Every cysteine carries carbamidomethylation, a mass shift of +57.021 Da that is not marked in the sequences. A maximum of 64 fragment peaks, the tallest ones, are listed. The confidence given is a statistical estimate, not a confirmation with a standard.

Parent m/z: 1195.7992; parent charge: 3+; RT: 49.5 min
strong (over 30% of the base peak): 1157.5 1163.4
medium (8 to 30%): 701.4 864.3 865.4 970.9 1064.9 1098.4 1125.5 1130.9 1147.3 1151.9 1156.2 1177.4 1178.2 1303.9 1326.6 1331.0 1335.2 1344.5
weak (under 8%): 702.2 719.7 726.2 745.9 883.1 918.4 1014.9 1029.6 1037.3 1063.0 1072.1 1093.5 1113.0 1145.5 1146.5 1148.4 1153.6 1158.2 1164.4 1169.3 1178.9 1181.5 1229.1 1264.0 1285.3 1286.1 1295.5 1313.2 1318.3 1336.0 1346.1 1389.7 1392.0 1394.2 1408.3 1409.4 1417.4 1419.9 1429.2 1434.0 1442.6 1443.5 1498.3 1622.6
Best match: NLNNSNLFS[+79.9663]PVNHDS[+79.9663]EDLAS[+79.9663]PSEYPENGER
Posterior probability: 0.50
Alternative assignments: NLNNS[+79.9663]NLFS[+79.9663]PVNHDSEDLAS[+79.9663]PSEYPENGER - 0.25
Same sequence; the site is what is uncertain.
Measured neutral mass: 3584.376 Da
Matched peaks, taking the likeliest candidate: 701.4 y6 | 864.3 y7 | 1177.4 y10 | 1344.5 y11 | 1335.2 y22(2+) | 1622.6 y27(2+) | 1181.5 b10 | 1156.2 b20-H3PO4(2+) | 1394.2 b24-H3PO4(2+) | 1442.6 b25-H3PO4(2+) | 1163.4 precursor-H3PO4(3+) | 702.2 y6 iso1

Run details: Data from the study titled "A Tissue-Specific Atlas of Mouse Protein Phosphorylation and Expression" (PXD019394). Species sampled: Mus musculus. Sample conditions: run type: fraction series; material: testis; extract: phosphopeptides, SCX-IMAC enrichment; fraction: 2. The enzyme used for digestion was trypsin. Fragment spectra were generated by CID and measured on LTQ Orbitrap. Fragment masses are of low resolution, good to about 0.5 m/z.